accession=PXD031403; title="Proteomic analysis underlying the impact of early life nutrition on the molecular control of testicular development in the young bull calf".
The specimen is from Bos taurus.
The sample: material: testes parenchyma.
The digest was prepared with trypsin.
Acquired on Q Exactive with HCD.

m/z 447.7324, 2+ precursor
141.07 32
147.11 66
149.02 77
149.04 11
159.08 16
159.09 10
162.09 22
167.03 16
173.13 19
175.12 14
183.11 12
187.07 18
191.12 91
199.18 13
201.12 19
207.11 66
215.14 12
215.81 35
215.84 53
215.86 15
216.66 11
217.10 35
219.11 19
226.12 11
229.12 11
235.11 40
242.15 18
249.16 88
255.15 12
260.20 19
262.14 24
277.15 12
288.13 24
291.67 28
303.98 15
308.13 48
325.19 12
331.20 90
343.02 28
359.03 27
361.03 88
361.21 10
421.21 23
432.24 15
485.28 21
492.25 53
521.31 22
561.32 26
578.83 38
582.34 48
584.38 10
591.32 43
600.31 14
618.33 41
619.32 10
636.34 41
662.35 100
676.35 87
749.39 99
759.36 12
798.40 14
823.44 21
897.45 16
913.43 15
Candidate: AFDLSVDK (confidence 95%)
Modifications: none | Elemental formula: C40H63N9O14 | Intensity explained: 16% | Bond coverage: 5 of 7 | Measured neutral mass: 893.450 Da
Assignments:
ion	m/z
a2	191.12
y6	676.35
y1	147.11
y5	561.32
y2	262.14
b2	219.11
y3	361.21